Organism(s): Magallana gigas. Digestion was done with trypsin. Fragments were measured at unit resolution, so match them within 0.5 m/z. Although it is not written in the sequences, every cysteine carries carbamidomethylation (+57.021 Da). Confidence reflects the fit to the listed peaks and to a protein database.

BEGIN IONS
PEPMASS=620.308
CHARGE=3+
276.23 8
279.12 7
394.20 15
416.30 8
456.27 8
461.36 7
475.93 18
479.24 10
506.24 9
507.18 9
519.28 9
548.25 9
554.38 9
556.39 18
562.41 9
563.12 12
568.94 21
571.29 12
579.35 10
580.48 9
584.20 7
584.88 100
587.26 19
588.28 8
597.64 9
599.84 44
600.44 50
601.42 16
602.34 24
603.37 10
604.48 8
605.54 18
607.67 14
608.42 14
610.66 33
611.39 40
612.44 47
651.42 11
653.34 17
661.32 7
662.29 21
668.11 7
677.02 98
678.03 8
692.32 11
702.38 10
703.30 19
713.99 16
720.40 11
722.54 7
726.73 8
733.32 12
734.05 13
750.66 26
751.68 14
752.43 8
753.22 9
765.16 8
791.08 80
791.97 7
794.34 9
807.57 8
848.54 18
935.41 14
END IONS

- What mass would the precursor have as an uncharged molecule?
  1857.902 Da, calculated as (m/z − 1.00728) × 3.

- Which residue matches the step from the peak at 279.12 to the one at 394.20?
  That is a gap of 115.08, so it matches aspartate (D) (residue mass 115.03).

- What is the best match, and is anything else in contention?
  YDDIESWRPQIPSPR
Conf.: 99%
Could also be: none

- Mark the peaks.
  b2 279.12, b3 394.20, y4 456.27, y8^2 475.93, y9^2 568.94, y10^2 612.44, y11^2 677.02, b11^2 702.38, y12^2 733.32, y13^2 791.08, y7 or b13^2 794.34, y14^2 848.54

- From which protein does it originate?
  Uncharacterized protein (A0A8W8MR14), residues 378 to 392 (not unique: other genes encoding it, 2).

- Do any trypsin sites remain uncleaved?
  None were missed.